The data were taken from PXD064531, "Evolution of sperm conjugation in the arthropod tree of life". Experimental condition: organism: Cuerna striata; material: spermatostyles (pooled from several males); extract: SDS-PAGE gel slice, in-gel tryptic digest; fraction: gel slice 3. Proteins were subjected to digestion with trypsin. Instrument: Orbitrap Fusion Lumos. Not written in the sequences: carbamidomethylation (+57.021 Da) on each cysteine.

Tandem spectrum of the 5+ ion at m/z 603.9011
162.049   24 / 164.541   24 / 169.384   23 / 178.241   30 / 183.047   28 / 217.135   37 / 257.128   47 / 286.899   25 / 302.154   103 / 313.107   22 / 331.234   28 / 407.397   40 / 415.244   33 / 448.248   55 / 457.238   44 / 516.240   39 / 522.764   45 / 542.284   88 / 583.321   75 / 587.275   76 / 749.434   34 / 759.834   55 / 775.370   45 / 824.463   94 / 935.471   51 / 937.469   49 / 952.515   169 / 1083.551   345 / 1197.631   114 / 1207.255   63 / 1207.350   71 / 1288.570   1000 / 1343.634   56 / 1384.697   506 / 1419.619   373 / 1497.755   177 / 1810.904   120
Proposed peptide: KGSGEGKPTAMEDMVIGMIMQQIDHLAK
ID confidence: good, 90%
Modifications: none
Formula: C127H215N35O41S4
Calculated mass: 3014.4698 Da
Explained intensity: 72%
Cleavages seen: 13 of 27
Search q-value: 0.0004
Order taken from the database: K1-G4, E5-G6, K7-A10, V15-I16, G17-I19, Q22-I23, D24-H25, L26-K28
Fragment annotation: 302.154 is int(IGM), 331.234 is y3, 457.238 is b10^2+, 516.240 is b6, 522.764 is b11^2+, 542.284 is y9^2+, 583.321 is y5, 587.275 is b12^2+, 824.463 is y7, 952.515 is y8, 1083.551 is y9, 1288.570 is b13, 1343.634 is y24^2+, 1384.697 is y12, 1419.619 is b14